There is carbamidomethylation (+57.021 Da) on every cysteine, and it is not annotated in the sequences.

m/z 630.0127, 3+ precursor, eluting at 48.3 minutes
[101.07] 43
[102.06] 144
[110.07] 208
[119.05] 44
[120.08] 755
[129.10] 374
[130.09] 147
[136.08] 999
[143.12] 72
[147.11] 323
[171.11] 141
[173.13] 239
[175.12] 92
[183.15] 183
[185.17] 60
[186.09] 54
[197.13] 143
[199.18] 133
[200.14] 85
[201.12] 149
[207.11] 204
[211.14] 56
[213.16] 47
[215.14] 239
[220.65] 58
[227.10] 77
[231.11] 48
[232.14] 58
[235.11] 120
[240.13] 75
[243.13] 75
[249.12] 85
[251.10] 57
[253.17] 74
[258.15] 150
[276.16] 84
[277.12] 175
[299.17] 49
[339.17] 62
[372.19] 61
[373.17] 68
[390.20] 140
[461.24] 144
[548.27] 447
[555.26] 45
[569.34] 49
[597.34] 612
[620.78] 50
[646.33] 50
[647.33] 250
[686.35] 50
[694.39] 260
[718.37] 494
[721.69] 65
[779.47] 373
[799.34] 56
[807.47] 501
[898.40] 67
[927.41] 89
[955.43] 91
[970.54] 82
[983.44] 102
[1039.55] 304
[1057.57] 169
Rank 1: LRTPEPIYSIAVSANEK
Assignment confidence: very strong
Monoisotopic mass: 1887.0102 Da
Matched intensity: 64%
Backbone bonds with an ion: 12 of 16
Source protein: Elongation factor G (fusA, A0A0B7GUM4)
Position in protein: 393-409
Stretches of unproven order: L1-E5
Matched peaks:
Imm-Y 136.08
b5 597.34
b7 807.47
y7 718.37
y5 548.27
y1-H2O 129.10
y1 147.11
b9-H2O 1039.55
b6 694.39
y6 647.33
SI-CO internal 173.13
PI-CO internal 183.15
b9 1057.57
y2-H2O 258.15
SI internal 201.12
y1-NH3 130.09
Imm-E 102.06
y4 461.24
AV internal 171.11
y3 390.20
y2 276.16
b8 970.54
PE internal 227.10
b2-NH3 253.17
AV-CO internal 143.12
y3-NH3 373.17
y3-H2O 372.19
YS internal 251.10
PI internal 211.14
AN internal 186.09
b5(2+) 299.17
a5 569.34

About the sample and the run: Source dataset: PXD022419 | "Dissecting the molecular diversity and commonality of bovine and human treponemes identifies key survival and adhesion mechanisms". Experimental condition: material: cell pellet. Digestion was done with trypsin. Data were collected on Q Exactive.